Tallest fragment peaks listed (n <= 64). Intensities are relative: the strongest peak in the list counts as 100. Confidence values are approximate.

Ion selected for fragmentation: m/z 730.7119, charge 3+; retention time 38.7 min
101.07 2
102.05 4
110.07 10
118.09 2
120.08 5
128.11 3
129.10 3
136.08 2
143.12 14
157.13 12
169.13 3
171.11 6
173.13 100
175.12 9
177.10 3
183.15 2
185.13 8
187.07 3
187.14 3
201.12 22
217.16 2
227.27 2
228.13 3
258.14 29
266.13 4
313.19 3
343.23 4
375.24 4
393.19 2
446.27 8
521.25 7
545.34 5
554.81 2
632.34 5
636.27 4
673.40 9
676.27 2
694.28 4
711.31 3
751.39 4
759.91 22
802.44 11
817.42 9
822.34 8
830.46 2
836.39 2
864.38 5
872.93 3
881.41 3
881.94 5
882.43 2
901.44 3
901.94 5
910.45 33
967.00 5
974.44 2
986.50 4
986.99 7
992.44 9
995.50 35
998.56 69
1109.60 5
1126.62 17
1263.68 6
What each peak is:
ion	m/z
y1 +R	175.12
y3 +SL	375.24
y4 +A	446.27
y5 +V	545.34
y6 +Q	673.40
y7 +E	802.44
y9 +PV	998.56
y10 +Q	1126.62
y11 +H	1263.68
y11^2+	632.34
y14^2+ +GPT	759.91
y15^2+ +D	817.42
y16^2+ +E	881.94
y17^2+ +G	910.45
y18^2+ +L	967.00
y19^2+ +G	995.50
b2 +SI	201.12
b3 +G	258.14
b17^2+	872.93
y10-17	1109.60
y10-18^2+	554.81
y14-17^2+	751.39
y17-18^2+	901.44
y17-17^2+	901.94
y19-18^2+	986.50
y19-17^2+	986.99
a2	173.13
internal IG-28	143.12
internal IG	171.11
internal GE	187.07
internal QV	228.13
internal HQ	266.13
internal GPTH	393.19
Q immonium	101.07
E immonium	102.05
H immonium	110.07
Ranked matches:
- SIGLGEDGPTHQPVEQVASLR [0.99]
Mods: none
Elemental formula: C93H152N28O33
Calculated monoisotopic mass: 2189.1077 Da
Mass error: +2.8 ppm
Cleavages seen: 15 of 20
Measured neutral mass: 2189.114 Da

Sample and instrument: Protein digestion was performed with trypsin. Ion dissociation was performed by HCD.